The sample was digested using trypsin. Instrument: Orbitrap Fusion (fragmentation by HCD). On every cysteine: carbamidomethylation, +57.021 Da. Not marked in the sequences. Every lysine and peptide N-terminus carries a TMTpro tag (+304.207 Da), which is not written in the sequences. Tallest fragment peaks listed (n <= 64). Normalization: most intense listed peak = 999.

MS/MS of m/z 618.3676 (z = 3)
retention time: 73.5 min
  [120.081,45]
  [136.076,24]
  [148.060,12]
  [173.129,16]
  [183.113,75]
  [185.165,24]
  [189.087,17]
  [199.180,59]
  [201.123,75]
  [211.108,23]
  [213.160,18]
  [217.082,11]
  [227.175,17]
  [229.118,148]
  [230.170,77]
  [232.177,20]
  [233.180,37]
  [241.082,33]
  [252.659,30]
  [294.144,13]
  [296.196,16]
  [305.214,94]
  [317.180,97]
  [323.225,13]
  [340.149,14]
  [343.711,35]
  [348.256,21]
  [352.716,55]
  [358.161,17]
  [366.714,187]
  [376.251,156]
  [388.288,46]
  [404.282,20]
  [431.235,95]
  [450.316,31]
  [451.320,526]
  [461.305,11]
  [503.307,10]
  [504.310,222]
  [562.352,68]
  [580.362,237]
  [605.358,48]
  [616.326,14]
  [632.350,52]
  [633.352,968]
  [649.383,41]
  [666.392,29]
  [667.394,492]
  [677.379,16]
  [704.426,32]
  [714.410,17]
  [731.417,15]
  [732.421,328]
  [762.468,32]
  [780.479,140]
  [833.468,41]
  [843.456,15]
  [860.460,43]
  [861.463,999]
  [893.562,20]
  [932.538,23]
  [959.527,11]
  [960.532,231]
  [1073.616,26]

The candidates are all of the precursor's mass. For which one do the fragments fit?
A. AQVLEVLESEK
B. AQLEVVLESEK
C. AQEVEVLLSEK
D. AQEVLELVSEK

It is C, AQEVEVLLSEK. Matching the b and y ions to the spectrum gives 5 for A, 5 for B, 12 for C and 7 for D.

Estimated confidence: 99%
Identified fragments: 173.129: int(LS-CO) | 183.113: int(LS-H2O) | 185.165: int(VL-CO) | 189.087: int(SE-CO) | 199.180: int(LL-CO) | 201.123: int(LS) | 211.108: int(EV-H2O) | 213.160: int(VL) | 217.082: int(SE) | 227.175: int(LL) | 229.118: int(EV) | 305.214: cleaved tag | 340.149: int(EVE-H2O) | 348.256: a1 | 358.161: int(EVE) | 376.251: b1 | 451.320: y1 | 504.310: b2 | 562.352: y2-H2O | 580.362: y2 | 605.358: a3 | 616.326: b3-NH3 | 633.352: b3 | 649.383: y3-H2O | 666.392: y9-H2O(2+) | 667.394: y3 | 704.426: a4 | 714.410: b4-H2O | 732.421: b4 | 762.468: y4-H2O | 780.479: y4 | 833.468: a5 | 843.456: b5-H2O | 861.463: b5 | 893.562: y5 | 932.538: a6 | 960.532: b6 | 1073.616: b7